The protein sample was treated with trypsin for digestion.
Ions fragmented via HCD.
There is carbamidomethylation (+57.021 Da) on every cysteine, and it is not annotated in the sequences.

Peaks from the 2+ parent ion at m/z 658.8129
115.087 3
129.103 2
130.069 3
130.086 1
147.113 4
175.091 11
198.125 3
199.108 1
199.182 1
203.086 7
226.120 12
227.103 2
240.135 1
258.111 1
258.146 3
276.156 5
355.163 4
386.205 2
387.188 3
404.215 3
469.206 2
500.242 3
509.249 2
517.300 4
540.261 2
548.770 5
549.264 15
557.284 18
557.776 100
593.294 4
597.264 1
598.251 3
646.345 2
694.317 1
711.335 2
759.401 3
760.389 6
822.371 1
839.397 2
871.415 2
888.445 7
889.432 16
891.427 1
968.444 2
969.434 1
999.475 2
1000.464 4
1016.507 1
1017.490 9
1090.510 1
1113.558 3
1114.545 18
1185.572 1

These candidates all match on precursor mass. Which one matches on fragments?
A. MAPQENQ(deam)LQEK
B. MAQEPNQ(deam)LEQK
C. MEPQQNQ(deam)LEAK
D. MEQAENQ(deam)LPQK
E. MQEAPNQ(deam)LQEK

A (MAPQENQ(deam)LQEK). Matched b and y ion counts: 14 for A, 10 for B, 3 for C, 3 for D and 8 for E.

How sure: highly likely
Not ruled out: MAPQEN(deam)QLQEK (less likely)
Peak assignments for the first candidate: y1-H2O (129.10) | y1-NH3 (130.09) | y1 (147.11) | a2 (175.09) | int PQ-CO (198.13) | b2 (203.09) | int PQ (226.12) | int QE (258.11) | y2-H2O (258.15) | y2 (276.16) | int PQE (355.16) | y3-H2O (386.21) | y3-NH3 (387.19) | y3 (404.22) | int PQEN (469.21) | y8-H2O^2+ (500.24) | y8^2+ (509.25) | y4 (517.30) | y9-H2O^2+ (548.77) | y9-NH3^2+ (549.26) | y9^2+ (557.78) | y10^2+ (593.29) | int PQENQ(deam) (598.25) | y5 (646.35) | int PQENQ(deam)L (711.34) | y6 (760.39) | y7-H2O (871.42) | y7 (889.43) | y8-H2O (999.48) | y8-NH3 (1000.46) | y8 (1017.49) | y9 (1114.55) | y10 (1185.57)